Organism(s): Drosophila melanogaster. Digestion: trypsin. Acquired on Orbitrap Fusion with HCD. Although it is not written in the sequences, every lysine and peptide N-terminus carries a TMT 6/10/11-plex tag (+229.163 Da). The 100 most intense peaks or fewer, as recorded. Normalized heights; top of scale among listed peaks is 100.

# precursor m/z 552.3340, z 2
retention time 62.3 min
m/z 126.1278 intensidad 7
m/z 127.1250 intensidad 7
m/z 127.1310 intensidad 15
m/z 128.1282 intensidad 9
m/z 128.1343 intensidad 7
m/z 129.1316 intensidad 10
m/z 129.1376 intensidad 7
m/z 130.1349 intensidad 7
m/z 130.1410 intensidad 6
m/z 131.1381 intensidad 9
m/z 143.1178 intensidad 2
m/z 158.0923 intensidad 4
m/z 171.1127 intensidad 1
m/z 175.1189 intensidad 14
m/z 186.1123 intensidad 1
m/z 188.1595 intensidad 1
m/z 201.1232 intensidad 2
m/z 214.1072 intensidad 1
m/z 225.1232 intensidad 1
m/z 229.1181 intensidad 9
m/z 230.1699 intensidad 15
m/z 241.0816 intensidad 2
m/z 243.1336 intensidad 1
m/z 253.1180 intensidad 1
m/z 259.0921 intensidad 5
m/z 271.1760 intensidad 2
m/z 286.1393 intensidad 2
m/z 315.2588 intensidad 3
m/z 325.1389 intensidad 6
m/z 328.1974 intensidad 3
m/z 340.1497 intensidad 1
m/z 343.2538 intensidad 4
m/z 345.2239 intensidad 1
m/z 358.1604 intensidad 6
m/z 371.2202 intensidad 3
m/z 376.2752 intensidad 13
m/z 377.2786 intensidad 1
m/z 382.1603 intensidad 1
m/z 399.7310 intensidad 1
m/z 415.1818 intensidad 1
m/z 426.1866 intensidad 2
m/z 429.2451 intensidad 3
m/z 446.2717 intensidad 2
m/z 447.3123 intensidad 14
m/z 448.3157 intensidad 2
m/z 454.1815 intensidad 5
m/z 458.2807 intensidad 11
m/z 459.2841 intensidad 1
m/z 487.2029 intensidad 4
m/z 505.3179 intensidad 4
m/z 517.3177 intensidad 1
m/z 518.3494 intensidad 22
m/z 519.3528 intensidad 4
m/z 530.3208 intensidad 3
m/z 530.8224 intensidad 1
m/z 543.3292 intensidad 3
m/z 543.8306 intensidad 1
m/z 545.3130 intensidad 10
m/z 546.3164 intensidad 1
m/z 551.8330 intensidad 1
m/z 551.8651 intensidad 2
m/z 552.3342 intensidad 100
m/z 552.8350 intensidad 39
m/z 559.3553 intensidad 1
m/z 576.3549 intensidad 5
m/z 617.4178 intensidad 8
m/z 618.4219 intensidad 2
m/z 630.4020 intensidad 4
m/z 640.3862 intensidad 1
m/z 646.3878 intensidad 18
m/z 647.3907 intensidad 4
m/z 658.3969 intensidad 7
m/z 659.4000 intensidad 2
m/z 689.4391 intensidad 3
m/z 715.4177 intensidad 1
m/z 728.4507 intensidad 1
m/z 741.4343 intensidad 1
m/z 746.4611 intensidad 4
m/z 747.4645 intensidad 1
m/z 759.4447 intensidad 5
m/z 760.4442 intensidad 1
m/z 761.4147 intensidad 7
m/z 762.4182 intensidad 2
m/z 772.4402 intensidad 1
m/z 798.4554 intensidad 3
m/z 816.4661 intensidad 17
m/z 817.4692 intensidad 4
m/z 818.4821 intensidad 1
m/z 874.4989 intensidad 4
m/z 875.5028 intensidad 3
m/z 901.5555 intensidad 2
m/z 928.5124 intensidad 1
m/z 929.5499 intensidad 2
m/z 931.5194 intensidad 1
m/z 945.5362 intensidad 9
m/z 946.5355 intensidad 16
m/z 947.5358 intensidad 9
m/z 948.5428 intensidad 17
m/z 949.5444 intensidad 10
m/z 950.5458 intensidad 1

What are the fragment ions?
  175.12 y1
  345.22 y3
  446.27 y4
  559.36 y5
  646.39 y6
  761.41 y7
  343.25 b1
  458.28 b2
  545.31 b3
  658.40 b4
  759.44 b5
  816.47 b6
  929.55 b7
  158.09 y1-NH3
  271.18 y2-NH3
  328.20 y3-NH3
  429.25 y4-NH3
  640.39 b4-H2O
  741.43 b5-H2O
  798.46 b6-H2O
  315.26 a1
  517.32 a3
  630.40 a4
  901.56 a7
  543.33 p-H2O(2+)
  552.33 p(2+)
  230.17 whole tag
  126.13 reporter ion
  127.13 reporter ion
  127.13 reporter ion
  128.13 reporter ion
  128.13 reporter ion
  129.13 reporter ion
  129.14 reporter ion
  130.13 reporter ion
  130.14 reporter ion
  131.14 reporter ion
  459.28 b2 isotope
  543.83 p-H2O(2+) isotope
  546.32 b3 isotope
  552.84 p(2+) isotope
  647.39 y6 isotope
  659.40 b4 isotope
  760.44 b5 isotope
  762.42 y7 isotope
  817.47 b6 isotope

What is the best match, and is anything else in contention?
1. LDSITGIR (0.99)

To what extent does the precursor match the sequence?
Error -1.3 ppm vs. calculated m/z 552.3347.

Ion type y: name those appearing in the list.
y1, y3, y4, y5, y6 and y7.